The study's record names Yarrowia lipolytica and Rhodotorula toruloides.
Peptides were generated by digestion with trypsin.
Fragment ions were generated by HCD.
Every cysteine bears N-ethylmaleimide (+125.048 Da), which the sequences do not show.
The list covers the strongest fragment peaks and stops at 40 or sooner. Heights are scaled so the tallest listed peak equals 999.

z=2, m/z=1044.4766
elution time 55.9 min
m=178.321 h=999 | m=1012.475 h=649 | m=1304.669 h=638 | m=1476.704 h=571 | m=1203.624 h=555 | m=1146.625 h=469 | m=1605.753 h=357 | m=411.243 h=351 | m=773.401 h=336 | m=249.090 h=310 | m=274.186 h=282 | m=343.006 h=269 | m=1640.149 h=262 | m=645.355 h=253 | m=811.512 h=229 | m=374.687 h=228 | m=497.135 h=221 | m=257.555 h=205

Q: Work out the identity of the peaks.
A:
- 274.186: y2+
- 411.243: y3+
- 645.355: y5+
- 773.401: y6+
- 1203.624: y10+
- 1304.669: y11+
- 1476.704: y13+
- 1605.753: y14+
- 249.090: b2+
- 1012.475: parent-CH4SO++

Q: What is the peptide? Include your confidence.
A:
* M[+15.9949]TSFEGDTGPYLQYAHVR (prob. 99%)

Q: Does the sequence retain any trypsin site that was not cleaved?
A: None were missed.

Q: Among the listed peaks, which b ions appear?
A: b2.

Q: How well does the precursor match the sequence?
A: The calculated m/z equals 1044.4782; accordingly, the error equals -1.5 ppm.